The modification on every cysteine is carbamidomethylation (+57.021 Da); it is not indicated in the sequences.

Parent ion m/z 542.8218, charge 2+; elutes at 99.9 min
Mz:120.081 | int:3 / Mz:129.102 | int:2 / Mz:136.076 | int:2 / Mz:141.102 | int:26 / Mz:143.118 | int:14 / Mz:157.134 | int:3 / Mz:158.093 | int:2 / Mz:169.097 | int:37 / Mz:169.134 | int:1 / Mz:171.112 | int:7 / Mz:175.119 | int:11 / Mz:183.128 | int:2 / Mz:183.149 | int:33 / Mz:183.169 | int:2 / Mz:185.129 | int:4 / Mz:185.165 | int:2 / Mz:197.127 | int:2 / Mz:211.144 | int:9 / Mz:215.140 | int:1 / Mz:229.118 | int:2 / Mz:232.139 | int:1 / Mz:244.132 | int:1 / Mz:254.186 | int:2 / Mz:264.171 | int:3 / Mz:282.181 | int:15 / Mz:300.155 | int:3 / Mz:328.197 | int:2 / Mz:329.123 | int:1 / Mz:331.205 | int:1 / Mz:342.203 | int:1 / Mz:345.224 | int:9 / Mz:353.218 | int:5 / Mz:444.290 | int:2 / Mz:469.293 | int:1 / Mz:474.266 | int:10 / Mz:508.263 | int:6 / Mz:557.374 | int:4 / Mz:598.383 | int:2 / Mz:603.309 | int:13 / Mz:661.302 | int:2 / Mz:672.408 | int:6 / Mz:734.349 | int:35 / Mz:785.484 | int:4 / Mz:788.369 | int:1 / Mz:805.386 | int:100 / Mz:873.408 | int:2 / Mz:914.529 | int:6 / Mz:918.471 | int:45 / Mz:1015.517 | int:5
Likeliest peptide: AVELDLLVGR (strong)
Modified residues: none | Monoisotopic mass: 1083.6288 Da | Mass error: +0.2 ppm | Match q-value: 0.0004 | Protein match: Heavy metal cation tricomponent efflux membrane fusion protein NimB (CzcB-like) (nimB, Q1LBD5) | Organism: Cupriavidus metallidurans | Cleavage: one end was not made by the enzyme | Order not fixed by the main ion series: A1-V2
Peak annotations:
Mz:120.081 | int:3 | assignment:unknown / Mz:129.102 | int:2 | assignment:unknown / Mz:136.076 | int:2 | assignment:unknown / Mz:141.102 | int:26 | assignment:unknown / Mz:143.118 | int:14 | assignment:a2 / Mz:157.134 | int:3 | assignment:unknown / Mz:158.093 | int:2 | assignment:y1-NH3 / Mz:169.097 | int:37 | assignment:unknown / Mz:169.134 | int:1 | assignment:unknown / Mz:171.112 | int:7 | assignment:b2 / Mz:175.119 | int:11 | assignment:y1 / Mz:183.128 | int:2 | assignment:unknown / Mz:183.149 | int:33 | assignment:unknown / Mz:183.169 | int:2 | assignment:unknown / Mz:185.129 | int:4 | assignment:unknown / Mz:185.165 | int:2 | assignment:unknown / Mz:197.127 | int:2 | assignment:unknown / Mz:211.144 | int:9 | assignment:unknown / Mz:215.140 | int:1 | assignment:unknown / Mz:229.118 | int:2 | assignment:unknown / Mz:232.139 | int:1 | assignment:y2 / Mz:244.132 | int:1 | assignment:unknown / Mz:254.186 | int:2 | assignment:unknown / Mz:264.171 | int:3 | assignment:unknown / Mz:282.181 | int:15 | assignment:unknown / Mz:300.155 | int:3 | assignment:b3 / Mz:328.197 | int:2 | assignment:unknown / Mz:329.123 | int:1 | assignment:unknown / Mz:331.205 | int:1 | assignment:y3 / Mz:342.203 | int:1 | assignment:unknown / Mz:345.224 | int:9 | assignment:unknown / Mz:353.218 | int:5 | assignment:unknown / Mz:444.290 | int:2 | assignment:y4 / Mz:469.293 | int:1 | assignment:unknown / Mz:474.266 | int:10 | assignment:unknown / Mz:508.263 | int:6 | assignment:unknown / Mz:557.374 | int:4 | assignment:y5 / Mz:598.383 | int:2 | assignment:unknown / Mz:603.309 | int:13 | assignment:unknown / Mz:661.302 | int:2 | assignment:unknown / Mz:672.408 | int:6 | assignment:y6 / Mz:734.349 | int:35 | assignment:unknown / Mz:785.484 | int:4 | assignment:y7 / Mz:788.369 | int:1 | assignment:unknown / Mz:805.386 | int:100 | assignment:unknown / Mz:873.408 | int:2 | assignment:unknown / Mz:914.529 | int:6 | assignment:y8 / Mz:918.471 | int:45 | assignment:unknown / Mz:1015.517 | int:5 | assignment:unknown

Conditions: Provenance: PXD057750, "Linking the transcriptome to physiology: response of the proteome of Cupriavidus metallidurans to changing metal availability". The specimen is from Cupriavidus metallidurans CH34. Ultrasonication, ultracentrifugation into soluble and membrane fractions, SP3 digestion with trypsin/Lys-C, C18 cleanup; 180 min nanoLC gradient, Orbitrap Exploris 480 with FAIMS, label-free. Sample conditions: medium: Tris-buffered mineral salt medium with sodium gluconate. The proteins had been digested by trypsin. Precursors were fragmented using HCD; instrument: Orbitrap Exploris 480.